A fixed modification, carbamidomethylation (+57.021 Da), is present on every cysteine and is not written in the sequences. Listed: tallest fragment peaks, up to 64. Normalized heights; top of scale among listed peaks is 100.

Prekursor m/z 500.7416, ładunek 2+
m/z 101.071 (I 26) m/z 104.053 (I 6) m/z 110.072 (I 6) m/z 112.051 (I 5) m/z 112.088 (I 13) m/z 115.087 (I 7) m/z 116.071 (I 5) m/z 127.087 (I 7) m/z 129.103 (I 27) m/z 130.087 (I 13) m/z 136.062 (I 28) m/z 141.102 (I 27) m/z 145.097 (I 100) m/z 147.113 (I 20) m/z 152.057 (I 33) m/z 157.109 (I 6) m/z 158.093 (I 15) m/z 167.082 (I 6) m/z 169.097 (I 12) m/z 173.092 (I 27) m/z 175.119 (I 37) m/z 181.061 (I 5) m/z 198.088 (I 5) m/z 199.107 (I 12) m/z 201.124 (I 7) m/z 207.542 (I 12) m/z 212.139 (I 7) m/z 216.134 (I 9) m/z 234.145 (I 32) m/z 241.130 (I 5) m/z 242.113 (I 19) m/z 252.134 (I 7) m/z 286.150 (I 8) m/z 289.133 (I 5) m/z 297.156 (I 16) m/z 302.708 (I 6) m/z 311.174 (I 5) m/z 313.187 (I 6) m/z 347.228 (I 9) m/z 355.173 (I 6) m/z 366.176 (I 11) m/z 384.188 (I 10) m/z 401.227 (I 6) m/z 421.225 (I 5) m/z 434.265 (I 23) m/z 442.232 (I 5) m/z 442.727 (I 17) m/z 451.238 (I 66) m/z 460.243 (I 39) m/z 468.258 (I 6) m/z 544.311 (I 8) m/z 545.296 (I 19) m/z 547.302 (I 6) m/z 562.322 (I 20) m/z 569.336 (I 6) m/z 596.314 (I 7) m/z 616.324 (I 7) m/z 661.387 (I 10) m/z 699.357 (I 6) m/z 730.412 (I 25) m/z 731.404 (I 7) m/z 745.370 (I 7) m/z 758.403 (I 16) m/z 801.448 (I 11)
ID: TAS[Phospho]VQSLSK
Estimated confidence: 99%
Mods: phosphorylation on S3 | Mass error: +4.8 ppm | Matched intensity: 43% | Cleavages seen: 7 of 8 | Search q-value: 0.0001 | Source protein: Phosphatidylserine decarboxylase proenzyme 2 (PSD2, Q1K8E2) | Protein positions: 355-363 | Order not fixed by the main ion series: T1-A2
Peak labels:
y1 +K	147.113
y2 +S	234.145
y3 +L	347.228
y4 +S	434.265
y5 +Q	562.322
y6 +V	661.387
b2 +TA	173.092
y1-H2O	129.103
y1-NH3	130.087
y2-H2O	216.134
y5-H2O	544.311
y5-NH3	545.296
y7-H3PO4	730.412
y8-H3PO4	801.448
y8-H3PO4^2+	401.227
b3-H3PO4	242.113
a2	145.097
immonium Q	101.071

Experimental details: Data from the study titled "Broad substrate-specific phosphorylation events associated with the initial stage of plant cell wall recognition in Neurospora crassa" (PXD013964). Organism(s): Neurospora crassa. Recorded for this sample: strain: FGSC 2489; genotype: wild type; medium: Vogel's salts, pre-grown on 2% sucrose; treatment: D-galacturonic acid + L-rhamnose; dose: 1 mM each; time: 2 minute; extract: IMAC phosphopeptide enrichment. Cleaved with trypsin. Measured on Q Exactive.